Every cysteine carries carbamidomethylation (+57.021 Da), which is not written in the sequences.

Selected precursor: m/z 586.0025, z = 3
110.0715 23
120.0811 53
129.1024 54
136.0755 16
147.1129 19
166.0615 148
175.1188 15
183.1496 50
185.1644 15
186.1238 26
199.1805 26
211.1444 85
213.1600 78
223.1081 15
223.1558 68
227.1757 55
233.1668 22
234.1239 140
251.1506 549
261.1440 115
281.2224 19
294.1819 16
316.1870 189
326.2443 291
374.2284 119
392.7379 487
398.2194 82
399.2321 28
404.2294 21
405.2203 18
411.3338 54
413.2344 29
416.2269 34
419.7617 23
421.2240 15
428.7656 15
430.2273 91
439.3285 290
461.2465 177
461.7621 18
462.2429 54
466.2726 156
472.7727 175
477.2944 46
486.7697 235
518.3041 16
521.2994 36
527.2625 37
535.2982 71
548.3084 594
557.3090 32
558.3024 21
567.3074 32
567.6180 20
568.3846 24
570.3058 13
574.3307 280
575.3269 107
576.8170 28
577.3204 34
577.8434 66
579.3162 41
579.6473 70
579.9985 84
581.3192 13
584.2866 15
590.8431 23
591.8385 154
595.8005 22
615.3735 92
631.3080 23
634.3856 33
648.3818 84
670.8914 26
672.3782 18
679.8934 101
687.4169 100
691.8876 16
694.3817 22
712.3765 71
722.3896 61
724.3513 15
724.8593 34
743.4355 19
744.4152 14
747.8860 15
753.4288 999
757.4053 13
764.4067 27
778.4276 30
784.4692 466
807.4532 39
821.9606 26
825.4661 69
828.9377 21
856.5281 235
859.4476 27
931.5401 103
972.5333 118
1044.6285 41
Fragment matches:
* 175.1188 = y1 +R
* 461.2465 = y4 +SQA
* 574.3307 = y5 +I
* 687.4169 = y6 +L
* 784.4692 = y7 +P
* 392.7379 = y7²⁺
* 931.5401 = y8 +F
* 466.2726 = y8²⁺
* 1044.6285 = y9 +I
* 615.3735 = y11²⁺ +GK
* 679.8934 = y12²⁺ +E
* 753.4288 = y13²⁺ +F
* 821.9606 = y14²⁺ +H
* 548.3084 = y14³⁺
* 251.1506 = b2 +IH
* 398.2194 = b3 +F
* 527.2625 = b4 +E
* 584.2866 = b5 +G
* 712.3765 = b6 +K
* 825.4661 = b7 +I
* 413.2344 = b7²⁺
* 972.5333 = b8 +F
* 486.7697 = b8²⁺
* 535.2982 = b9²⁺ +P
* 591.8385 = b10²⁺ +L
* 648.3818 = b11²⁺ +I
* 691.8876 = b12²⁺ +S
* 557.3090 = y5-NH3
* 670.8914 = y12-H2O²⁺
* 744.4152 = y13-H2O²⁺
* 807.4532 = b7-H2O
* 404.2294 = b7-H2O²⁺
* 223.1558 = a2
* 579.9985 = precursor-H2O³⁺
* 183.1496 = internal PL-CO
* 186.1238 = internal GK
* 199.1805 = internal LI-CO
* 211.1444 = internal PL
* 227.1757 = internal LI
* 110.0715 = immonium H
* 120.0811 = immonium F
Putative IDs:
  IHFEGKIFPLISQAR (confident)
Modified residues: none | Molecular formula: C83H130N22O20 | Mass error: +1.4 ppm

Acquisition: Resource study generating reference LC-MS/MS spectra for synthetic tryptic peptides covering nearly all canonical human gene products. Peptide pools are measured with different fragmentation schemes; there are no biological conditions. Conditions of this sample: run type: standard. Fragmentation was done with HCD. No biological sample was used; the peptides were synthesised.